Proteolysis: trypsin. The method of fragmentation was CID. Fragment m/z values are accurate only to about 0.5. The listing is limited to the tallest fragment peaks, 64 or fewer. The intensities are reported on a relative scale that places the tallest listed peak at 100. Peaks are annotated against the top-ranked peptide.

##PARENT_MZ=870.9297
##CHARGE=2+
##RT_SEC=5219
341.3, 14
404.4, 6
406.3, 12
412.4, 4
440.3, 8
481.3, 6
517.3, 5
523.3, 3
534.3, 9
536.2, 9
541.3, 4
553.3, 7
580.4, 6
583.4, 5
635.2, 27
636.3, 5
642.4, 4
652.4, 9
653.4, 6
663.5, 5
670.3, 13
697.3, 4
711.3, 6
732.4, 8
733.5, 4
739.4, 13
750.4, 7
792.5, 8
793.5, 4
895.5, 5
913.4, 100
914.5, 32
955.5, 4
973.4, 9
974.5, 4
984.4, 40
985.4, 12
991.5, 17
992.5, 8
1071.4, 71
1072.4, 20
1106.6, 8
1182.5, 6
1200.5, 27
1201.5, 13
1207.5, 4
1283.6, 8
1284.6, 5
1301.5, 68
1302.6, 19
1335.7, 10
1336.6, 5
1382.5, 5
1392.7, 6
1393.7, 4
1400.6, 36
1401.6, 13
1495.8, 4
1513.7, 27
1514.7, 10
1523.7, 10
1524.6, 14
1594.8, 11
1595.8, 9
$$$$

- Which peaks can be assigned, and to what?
  406.3 y4 | 534.3 y5 | 635.2 y6 | 750.4 y7 | 913.4 y8 | 984.4 y9 | 1071.4 y10 | 536.2 y10^2 | 1200.5 y11 | 1301.5 y12 | 1400.6 y13 | 1513.7 y14 | 341.3 b3 | 440.3 b4 | 541.3 b5 | 670.3 b6 | 991.5 b9 | 1106.6 b10 | 1207.5 b11 | 1335.7 b12 | 1392.7 b13 | 1523.7 b14 | 1594.8 b15 | 517.3 y5-NH3 | 732.4 y7-H2O | 895.5 y8-H2O | 1182.5 y11-H2O | 1283.6 y12-H2O | 1382.5 y13-H2O | 523.3 b5-H2O | 652.4 b6-H2O | 739.4 b7-H2O | 973.4 b9-H2O | 412.4 a4 | 642.4 a6 | 636.3 y6 M+1 | 733.5 y7-H2O M+1 | 914.5 y8 M+1 | 985.4 y9 M+1 | 992.5 b9 M+1 | 1072.4 y10 M+1 | 1201.5 y11 M+1 | 1302.6 y12 M+1 | 1336.6 b12 M+1 | 1393.7 b13 M+1 | 1401.6 y13 M+1 | 1514.7 y14 M+1 | 1595.8 b15 M+1

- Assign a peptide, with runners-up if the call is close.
  VQIVTESAYDTQGMAK [99%]

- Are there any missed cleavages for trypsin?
  None present.

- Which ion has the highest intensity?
  That peak, m/z 913.4, is y8: the last 8 residues (YDTQGMAK), charge 1+.

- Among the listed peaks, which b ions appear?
  b3, b4, b5, b6, b9, b10, b11, b12, b13, b14 and b15.

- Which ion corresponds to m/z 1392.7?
  That's b13 at m/z 1392.7, in other words the first 13 residues (VQIVTESAYDTQG), charge 1+.